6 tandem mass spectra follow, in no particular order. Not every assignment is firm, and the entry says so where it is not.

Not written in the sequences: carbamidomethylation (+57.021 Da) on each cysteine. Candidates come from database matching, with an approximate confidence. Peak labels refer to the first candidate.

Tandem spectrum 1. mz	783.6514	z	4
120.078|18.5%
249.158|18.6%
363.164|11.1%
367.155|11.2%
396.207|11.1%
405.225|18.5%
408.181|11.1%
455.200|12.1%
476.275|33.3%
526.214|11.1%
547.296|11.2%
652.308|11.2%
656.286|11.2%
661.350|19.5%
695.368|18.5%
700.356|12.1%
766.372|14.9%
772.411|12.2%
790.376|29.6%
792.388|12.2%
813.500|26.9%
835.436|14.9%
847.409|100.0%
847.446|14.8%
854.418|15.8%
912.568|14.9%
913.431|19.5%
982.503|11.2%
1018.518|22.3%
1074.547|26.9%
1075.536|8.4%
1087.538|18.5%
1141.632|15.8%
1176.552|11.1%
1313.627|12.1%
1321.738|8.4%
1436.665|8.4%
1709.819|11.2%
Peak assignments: 405.225: y3, 547.296: y5, 661.350: y6, 790.376: y7, 847.409: y8, 1074.547: y11, 700.356: y27^4, 835.436: b8-H2O, 249.158: a2, 363.164: internal FTGG
Peptide: YIGAYTALMDGRLDAVVFTGGIGENAAMVR (tentative)
Precursor neutral mass: 3130.576 Da

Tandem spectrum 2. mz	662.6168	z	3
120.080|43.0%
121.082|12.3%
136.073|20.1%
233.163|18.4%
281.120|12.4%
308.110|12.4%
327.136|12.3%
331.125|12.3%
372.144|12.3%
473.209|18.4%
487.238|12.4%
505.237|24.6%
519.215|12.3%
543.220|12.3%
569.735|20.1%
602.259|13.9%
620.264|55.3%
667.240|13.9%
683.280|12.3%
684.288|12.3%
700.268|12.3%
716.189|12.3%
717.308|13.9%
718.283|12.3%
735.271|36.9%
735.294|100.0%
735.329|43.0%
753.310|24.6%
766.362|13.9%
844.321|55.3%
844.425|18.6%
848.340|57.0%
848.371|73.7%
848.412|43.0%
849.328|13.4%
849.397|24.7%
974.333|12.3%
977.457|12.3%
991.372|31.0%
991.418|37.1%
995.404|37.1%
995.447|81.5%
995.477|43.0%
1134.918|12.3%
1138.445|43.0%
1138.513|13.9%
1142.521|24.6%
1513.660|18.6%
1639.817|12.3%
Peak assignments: 505.237: y4, 620.264: y5, 735.294: y6, 848.371: y7, 995.447: y8, 1142.521: y9, 1513.660: y12, 684.288: b7, 844.321: b8, 1138.445: b10, 602.259: y5-H2O, 331.125: internal QSD, 120.080: imm F
Peptide: AAQSDPNCFFIDDENSR (confident)
Monoisotopic mass: 1984.8221 Da
Backbone bonds with an ion: 8 of 16
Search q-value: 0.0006
Organism: Escherichia coli
Precursor neutral mass: 1984.829 Da
Order not fixed by the main ion series: A1-D5, P6-N7, E14-R17

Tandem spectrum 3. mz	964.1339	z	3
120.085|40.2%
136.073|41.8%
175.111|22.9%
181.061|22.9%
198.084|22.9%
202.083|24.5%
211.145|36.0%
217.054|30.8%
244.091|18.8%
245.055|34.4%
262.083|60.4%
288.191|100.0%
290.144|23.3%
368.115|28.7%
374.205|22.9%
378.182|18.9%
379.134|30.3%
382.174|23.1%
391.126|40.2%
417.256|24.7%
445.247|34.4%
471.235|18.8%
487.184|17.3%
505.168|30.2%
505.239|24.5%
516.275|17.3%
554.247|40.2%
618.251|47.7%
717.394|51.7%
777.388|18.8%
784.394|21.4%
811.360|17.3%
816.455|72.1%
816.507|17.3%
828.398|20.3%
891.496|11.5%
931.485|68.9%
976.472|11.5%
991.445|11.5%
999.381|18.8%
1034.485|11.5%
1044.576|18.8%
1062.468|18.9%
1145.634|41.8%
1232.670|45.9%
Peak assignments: 717.394: y6, 816.455: y7, 931.485: y8, 1044.576: y9, 1145.634: y10, 1232.670: y11, 262.083: b2, 391.126: b3, 505.168: b4, 618.251: b5, 828.398: b7, 991.445: b8, 245.055: b2-NH3, 811.360: b7-NH3, 211.145: internal LP, 244.091: internal NE, 374.205: internal PLY, 382.174: internal YAF, 445.247: internal PLYA, 136.073: imm Y
Peptide: M(+15.99)NENLPLYAFANTYSTLDVSLNDLR (confident)
Monoisotopic mass: 2889.3855 Da
Backbone bonds with an ion: 12 of 24
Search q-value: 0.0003
Organism: Escherichia coli
Precursor neutral mass: 2889.380 Da
Order not fixed by the main ion series: M1-N2, P6-L7, A9-Y14, S20-R25

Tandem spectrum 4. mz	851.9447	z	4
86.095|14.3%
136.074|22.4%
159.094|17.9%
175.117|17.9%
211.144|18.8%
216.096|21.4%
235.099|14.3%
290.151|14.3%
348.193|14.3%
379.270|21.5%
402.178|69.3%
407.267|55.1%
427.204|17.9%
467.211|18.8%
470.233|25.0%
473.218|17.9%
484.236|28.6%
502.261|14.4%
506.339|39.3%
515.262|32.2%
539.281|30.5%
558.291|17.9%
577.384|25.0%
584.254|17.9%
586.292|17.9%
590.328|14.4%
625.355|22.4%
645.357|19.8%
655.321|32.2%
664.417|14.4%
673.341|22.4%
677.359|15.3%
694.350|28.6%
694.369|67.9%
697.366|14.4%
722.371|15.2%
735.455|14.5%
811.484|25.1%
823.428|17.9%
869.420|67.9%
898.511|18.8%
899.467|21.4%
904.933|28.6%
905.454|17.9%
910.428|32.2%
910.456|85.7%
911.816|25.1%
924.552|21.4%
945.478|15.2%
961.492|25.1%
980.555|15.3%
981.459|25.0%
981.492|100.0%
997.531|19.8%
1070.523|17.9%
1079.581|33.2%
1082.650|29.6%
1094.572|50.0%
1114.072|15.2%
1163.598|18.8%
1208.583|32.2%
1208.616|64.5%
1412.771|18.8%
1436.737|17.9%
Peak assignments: 175.117: y1, 290.151: y2, 427.204: y3, 484.236: y4, 694.369: y6, 910.428: y8, 981.459: y9, 1094.572: y10, 1208.616: y11, 869.420: y16^2, 904.933: y17^2, 961.492: y18^2, 1114.072: y21^2, 1163.598: y22^2, 216.096: b2, 402.178: b3, 515.262: b4, 586.292: b5, 673.341: b6, 1079.581: b10, 1412.771: b13, 1436.737: y28-H2O^2, 655.321: b6-H2O, 211.144: internal PL, 348.193: internal YAL, 407.267: internal PPLV, 473.218: internal NMNI, 86.095: imm L/I, 136.074: imm Y, 159.094: imm W
Peptide: TNWLASPPLVVAYALAGNMNINLASEPIGHDR (confident)
Monoisotopic mass: 3403.7347 Da
Backbone bonds with an ion: 20 of 31
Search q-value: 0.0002
Organism: Escherichia coli
Precursor neutral mass: 3403.750 Da
Order not fixed by the main ion series: T1-N2, P7-V10, A12-Y13, G17-I21, S25-E26, P27-I28

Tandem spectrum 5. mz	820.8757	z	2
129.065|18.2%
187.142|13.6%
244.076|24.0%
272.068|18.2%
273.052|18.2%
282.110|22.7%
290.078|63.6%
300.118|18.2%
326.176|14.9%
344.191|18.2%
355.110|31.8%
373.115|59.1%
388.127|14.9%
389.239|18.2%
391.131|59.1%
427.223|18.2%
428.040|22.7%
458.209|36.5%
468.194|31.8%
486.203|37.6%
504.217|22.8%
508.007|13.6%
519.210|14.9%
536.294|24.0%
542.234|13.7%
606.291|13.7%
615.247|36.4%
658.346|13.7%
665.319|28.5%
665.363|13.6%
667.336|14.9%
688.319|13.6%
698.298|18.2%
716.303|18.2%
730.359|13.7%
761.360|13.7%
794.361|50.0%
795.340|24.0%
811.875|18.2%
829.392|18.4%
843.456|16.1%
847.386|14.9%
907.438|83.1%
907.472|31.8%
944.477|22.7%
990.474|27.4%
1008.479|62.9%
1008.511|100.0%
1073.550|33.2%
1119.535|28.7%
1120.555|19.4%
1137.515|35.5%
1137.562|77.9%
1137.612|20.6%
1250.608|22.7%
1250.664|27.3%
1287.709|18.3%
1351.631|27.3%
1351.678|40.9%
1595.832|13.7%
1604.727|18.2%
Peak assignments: 389.239: y3, 665.319: y5, 794.361: y6, 907.438: y7, 1008.479: y8, 1137.515: y9, 1250.608: y10, 1351.678: y11, 290.078: b2, 391.131: b3, 504.217: b4, 847.386: b7, 730.359: y6-CH4SO, 990.474: y8-H2O, 1119.535: y9-H2O, 667.336: y11-H2O^2, 272.068: b2-H2O, 373.115: b3-H2O, 486.203: b4-H2O, 615.247: b5-H2O, 716.303: b6-H2O, 829.392: b7-H2O, 811.875: precursor-H2O^2, 519.210: internal LEEM(+15.99)
Peptide: ECTLETLEEM(+15.99)LEK (confident)
Monoisotopic mass: 1639.7321 Da
Backbone bonds with an ion: 8 of 12
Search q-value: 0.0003
Organism: Escherichia coli
Precursor neutral mass: 1639.737 Da
Order not fixed by the main ion series: E1-C2, E9-M10, L11-K13

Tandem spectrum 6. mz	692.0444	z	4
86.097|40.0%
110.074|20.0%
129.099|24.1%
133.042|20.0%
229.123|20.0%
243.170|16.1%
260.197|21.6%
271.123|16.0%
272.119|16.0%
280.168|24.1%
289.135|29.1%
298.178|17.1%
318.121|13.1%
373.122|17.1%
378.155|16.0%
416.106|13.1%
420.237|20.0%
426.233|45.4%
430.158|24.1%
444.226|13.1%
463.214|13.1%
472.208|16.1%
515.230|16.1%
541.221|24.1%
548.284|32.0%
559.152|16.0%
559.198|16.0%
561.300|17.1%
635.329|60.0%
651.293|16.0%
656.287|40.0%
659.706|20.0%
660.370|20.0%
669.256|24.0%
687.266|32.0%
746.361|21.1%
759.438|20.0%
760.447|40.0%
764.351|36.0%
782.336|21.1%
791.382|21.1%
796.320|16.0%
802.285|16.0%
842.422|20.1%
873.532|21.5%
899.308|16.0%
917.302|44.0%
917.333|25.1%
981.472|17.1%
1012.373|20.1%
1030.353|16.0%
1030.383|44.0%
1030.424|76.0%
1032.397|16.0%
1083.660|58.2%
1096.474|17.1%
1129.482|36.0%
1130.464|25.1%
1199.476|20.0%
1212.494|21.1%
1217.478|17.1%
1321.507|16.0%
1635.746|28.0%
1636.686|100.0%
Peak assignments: 260.197: y2, 548.284: y5, 635.329: y6, 764.351: y7, 1636.686: y15, 559.198: b6, 687.266: b7, 802.285: b8, 917.302: b9, 1030.383: b10, 1129.482: b11, 243.170: y2-NH3, 746.361: y7-H2O, 1321.507: y12-H2O, 669.256: b7-H2O, 899.308: b9-H2O, 1012.373: b10-H2O, 298.178: internal PSI, 426.233: internal PSIQ, 430.158: internal DAQD, 656.287: internal PSIQDD, 86.097: imm L/I, 133.042: imm C(cam)
Peptide: DGAEDAQDDLVPSIQDDGCESGACKI (fairly confident)
Monoisotopic mass: 2764.1440 Da
Backbone bonds with an ion: 10 of 25
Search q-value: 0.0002
Organism: Escherichia coli
Precursor neutral mass: 2764.148 Da
Order not fixed by the main ion series: D1-A6, P12-C19, G22-C24, K25-I26

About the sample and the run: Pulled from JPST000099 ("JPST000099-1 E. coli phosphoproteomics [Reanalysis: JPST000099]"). Biological source: Escherichia coli. The digestion used trypsin. Mass spectrometer used: TripleTOF 5600.